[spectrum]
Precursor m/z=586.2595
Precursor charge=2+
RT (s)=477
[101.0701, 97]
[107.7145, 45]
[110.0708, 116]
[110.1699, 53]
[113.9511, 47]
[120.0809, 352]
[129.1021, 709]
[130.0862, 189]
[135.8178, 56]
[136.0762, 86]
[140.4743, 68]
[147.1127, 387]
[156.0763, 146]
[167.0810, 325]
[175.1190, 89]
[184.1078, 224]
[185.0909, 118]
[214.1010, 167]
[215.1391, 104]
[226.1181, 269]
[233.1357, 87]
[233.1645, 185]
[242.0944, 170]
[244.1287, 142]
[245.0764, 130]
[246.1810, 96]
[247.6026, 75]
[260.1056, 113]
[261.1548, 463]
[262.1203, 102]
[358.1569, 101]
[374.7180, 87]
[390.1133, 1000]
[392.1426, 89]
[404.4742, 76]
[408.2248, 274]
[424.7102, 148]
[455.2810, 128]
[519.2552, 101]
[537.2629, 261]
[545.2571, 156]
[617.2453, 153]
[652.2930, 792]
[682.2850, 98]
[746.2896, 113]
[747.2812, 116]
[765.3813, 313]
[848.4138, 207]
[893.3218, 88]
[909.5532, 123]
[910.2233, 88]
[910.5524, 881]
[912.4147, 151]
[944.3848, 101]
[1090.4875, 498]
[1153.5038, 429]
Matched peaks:
a(1): 101.0701
immonium F: 120.0809
y(1)-H2O: 129.1021
y(1)-NH3: 130.0862
y(1): 147.1127
b(2)-H2O: 242.0944
y(2)-NH3: 244.1287
int. DE: 245.0764
b(2): 260.1056
y(2): 261.1548
int. FN: 262.1203
b(3)-NH3: 390.1133
int. DEF: 392.1426
y(3): 408.2248
y(4)-H2O: 519.2552
y(4): 537.2629
b(5)-H2O: 617.2453
y(5): 652.2930
b(6)-H2O: 746.2896
y(6): 765.3813
y(7)-CH4SO: 848.4138
y(7): 912.4147
Sequence: QMM(ox)IDEFNK - 99%
PTMs: oxidation on M3; Molecular formula: C49H78N12O17S2; Calculated mass: 1170.5049 Da; Mass error: -0.4 ppm; Intensity explained: 54%; Bonds covered: 7 of 8; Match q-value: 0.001; Precursor neutral mass: 1170.504 Da; Order not fixed by the main ion series: Q1-M2

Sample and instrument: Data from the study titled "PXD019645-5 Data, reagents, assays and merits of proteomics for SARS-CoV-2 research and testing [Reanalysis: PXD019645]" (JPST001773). Digest: trypsin. Data were collected on Orbitrap Fusion Lumos.